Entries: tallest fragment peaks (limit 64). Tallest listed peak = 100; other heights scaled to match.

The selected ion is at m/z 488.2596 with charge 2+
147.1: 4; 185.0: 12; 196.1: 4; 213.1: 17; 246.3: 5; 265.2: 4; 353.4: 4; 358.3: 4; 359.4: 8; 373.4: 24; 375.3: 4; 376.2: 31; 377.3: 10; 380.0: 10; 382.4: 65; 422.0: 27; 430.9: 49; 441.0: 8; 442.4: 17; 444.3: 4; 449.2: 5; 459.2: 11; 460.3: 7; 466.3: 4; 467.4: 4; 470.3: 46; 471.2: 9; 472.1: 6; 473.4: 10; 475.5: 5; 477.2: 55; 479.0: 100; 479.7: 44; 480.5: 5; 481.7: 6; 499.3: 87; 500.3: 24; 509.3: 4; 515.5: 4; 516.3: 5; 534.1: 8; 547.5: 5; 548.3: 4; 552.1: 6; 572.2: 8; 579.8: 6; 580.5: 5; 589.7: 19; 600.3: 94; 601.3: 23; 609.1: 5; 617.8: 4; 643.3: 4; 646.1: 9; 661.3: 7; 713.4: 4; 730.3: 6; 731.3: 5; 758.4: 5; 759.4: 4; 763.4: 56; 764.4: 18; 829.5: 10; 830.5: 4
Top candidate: DPYTGPVVK
Reliability: 99%
Modified residues: none
Theoretical neutral mass: 974.5073 Da
Cleavages seen: 7 of 8
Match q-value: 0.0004
Residues the ladder does not order: P6-V7
Ions assigned: 479.0 -> precursor-H2O++, 600.3 -> y6+, 499.3 -> y5+, 382.4 -> y7++, 763.4 -> y7+, 477.2 -> b4+, 430.9 -> y8++, 376.2 -> b3+, 422.0 -> y8-H2O++, 500.3 -> y5+ isotope, 373.4 -> y7-H2O++, 601.3 -> y6+ isotope, 764.4 -> y7+ isotope, 213.1 -> b2+, 442.4 -> y4+, 185.0 -> a2+, 459.2 -> b4-H2O+, 377.3 -> b3+ isotope, 829.5 -> b8+, 534.1 -> b5+, 730.3 -> b7+, 246.3 -> y2+, 449.2 -> a4+, 516.3 -> b5-H2O+, 358.3 -> b3-H2O+, 830.5 -> b8+ isotope, 147.1 -> y1+

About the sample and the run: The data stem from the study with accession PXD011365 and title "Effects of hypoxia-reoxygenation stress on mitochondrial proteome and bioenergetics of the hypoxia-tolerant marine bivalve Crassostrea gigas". Source species: Magallana gigas. Conditions of this sample: material: gill mitochondria; extract: phosphoprotein-enriched mitochondrial proteins. Peptides were produced with trypsin as the protease. The peptide ions were fragmented by CID. Fragment tolerance: 0.5 m/z.